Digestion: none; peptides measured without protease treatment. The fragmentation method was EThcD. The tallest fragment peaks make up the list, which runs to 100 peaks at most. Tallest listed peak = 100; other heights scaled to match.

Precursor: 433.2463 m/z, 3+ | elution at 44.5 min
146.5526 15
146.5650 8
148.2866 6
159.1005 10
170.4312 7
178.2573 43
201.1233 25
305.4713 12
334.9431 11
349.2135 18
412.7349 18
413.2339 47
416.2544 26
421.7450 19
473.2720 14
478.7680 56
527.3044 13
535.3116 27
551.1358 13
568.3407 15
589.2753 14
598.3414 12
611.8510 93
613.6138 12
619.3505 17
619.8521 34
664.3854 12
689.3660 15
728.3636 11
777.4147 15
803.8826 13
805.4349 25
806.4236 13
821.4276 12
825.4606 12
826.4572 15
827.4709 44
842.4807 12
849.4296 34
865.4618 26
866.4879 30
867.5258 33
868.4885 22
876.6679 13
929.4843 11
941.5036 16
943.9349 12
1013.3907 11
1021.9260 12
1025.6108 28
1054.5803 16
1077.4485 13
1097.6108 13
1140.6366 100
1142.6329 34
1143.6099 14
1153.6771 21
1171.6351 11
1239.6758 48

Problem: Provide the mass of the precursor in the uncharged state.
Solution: Multiplying (m/z − 1.00728) by 3 gives a neutral mass of 1296.717 Da.

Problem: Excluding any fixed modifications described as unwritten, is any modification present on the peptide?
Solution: No, none.

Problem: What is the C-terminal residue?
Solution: It is arginine (R).

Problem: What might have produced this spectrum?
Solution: EVINTPRVVDR
Probability: 99%

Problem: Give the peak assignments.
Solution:
- 159.10: z(1)+
- 201.12: a(2)+
- 412.73: y(7)-H2O++
- 413.23: y(7)-NH3++
- 421.75: y(7)++
- 473.27: c(4)+
- 478.77: y(8)++
- 527.30: z(9)++
- 535.31: y(9)++
- 825.46: y(7)-NH3+
- 826.46: z(7)+
- 827.47: c(7)+
- 842.48: y(7)+
- 1025.61: c(9)+
- 1140.64: c(10)+

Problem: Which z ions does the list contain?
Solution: z1, z7 and z9.